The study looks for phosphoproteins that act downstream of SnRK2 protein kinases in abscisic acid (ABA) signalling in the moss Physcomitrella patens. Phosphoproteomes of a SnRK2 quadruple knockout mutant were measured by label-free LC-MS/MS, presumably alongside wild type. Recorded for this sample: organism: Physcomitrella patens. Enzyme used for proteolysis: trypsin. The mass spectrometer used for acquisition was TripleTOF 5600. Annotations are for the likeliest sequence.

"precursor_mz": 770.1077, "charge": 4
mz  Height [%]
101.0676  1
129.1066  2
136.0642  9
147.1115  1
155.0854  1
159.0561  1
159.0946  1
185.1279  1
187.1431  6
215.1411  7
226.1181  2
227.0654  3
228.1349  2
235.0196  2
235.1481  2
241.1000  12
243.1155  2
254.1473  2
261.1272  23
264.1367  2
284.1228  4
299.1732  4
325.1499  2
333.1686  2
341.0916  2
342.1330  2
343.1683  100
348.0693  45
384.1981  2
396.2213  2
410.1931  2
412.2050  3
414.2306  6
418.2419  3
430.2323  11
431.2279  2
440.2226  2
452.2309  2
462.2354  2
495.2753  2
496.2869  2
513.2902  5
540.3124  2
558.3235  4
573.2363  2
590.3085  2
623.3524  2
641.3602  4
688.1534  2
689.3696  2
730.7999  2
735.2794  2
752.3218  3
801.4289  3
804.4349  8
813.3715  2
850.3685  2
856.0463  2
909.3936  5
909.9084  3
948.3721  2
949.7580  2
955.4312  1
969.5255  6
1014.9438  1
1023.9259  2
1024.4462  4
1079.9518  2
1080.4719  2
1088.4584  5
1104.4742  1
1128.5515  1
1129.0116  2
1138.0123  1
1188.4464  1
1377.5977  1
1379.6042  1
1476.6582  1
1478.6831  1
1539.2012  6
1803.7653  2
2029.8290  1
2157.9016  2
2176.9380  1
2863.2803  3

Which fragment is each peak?
y1 147.11, y4 430.23, y5 558.32, y7 801.43, y9 969.53, y10 1377.60, y11 1476.66, y14++ 909.39, y16++ 1023.93, y23 2863.28, b2 215.14, b4 414.23, b6 641.36, b7 804.43, y5-H2O 540.31, y16-NH3 2029.83, y16-H2O++ 1014.94, y17-NH3 2157.90, b4-H2O 396.22, b6-H2O 623.35, b10-H2O 1128.55, a2 187.14, precursor++ 1539.20, internal PAG 226.12, internal PGE 284.12, internal QAV 299.17, internal AVQY 462.24, W immonium 159.09

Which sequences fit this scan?
TLQAVQYVQDNPDEVC[+305.0682]PAGWKPGEK (good)